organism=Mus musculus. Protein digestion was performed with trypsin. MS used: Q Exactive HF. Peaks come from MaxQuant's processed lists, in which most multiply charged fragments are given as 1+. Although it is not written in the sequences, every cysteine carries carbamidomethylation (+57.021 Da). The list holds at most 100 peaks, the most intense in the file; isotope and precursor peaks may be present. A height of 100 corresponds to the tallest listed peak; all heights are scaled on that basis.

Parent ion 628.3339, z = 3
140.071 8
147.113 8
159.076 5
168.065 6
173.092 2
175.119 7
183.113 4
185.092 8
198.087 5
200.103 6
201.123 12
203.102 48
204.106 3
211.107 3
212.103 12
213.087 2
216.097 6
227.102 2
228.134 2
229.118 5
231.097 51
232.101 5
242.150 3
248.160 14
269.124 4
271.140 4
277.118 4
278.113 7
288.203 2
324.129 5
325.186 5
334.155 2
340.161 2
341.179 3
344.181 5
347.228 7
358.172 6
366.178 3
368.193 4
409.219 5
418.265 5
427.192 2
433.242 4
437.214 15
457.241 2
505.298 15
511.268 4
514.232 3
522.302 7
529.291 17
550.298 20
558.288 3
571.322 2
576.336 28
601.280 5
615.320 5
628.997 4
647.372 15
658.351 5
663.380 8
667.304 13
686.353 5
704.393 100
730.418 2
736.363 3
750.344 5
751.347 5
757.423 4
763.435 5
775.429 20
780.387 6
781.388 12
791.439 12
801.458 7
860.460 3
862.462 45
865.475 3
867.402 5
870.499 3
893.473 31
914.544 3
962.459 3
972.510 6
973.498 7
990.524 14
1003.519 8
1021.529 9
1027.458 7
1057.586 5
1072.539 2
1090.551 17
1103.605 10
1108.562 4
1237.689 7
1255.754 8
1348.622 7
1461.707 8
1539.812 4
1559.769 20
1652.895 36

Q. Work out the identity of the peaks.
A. 147.113 (y1) | 248.160 (y2) | 347.228 (y3) | 418.265 (y4) | 505.298 (y5) | 576.336 (y6) | 647.372 (y7) | 704.393 (y8) | 775.429 (y9) | 862.462 (y10) | 990.524 (y11) | 1103.605 (y12) | 1539.812 (y16) | 1652.895 (y17) | 231.097 (b2) | 344.181 (b3) | 667.304 (b6) | 334.155 (b6++) | 780.387 (b7) | 893.473 (b8) | 1021.529 (b9) | 511.268 (b9++) | 1108.562 (b10) | 201.123 (y4-NH3++) | 757.423 (y9-H2O) | 972.510 (y11-H2O) | 973.498 (y11-NH3) | 213.087 (b2-H2O) | 1003.519 (b9-H2O) | 1090.551 (b10-H2O) | 203.102 (a2) | 865.475 (a8) | 159.076 (internal-SA) | 198.087 (internal-QS-H2O) | 200.103 (internal-AGA) | 216.097 (internal-QS) | 242.150 (internal-IQ) | 271.140 (internal-AGAA) | 324.129 (internal-ADH) | 366.178 (internal-DHL) | 437.214 (internal-LADH) | 204.106 (a2 M+1) | 232.101 (b2 M+1)

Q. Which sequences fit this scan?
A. TELADHLIQSAGAASAVTK - 0.99

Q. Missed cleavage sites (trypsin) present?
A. The peptide contains none.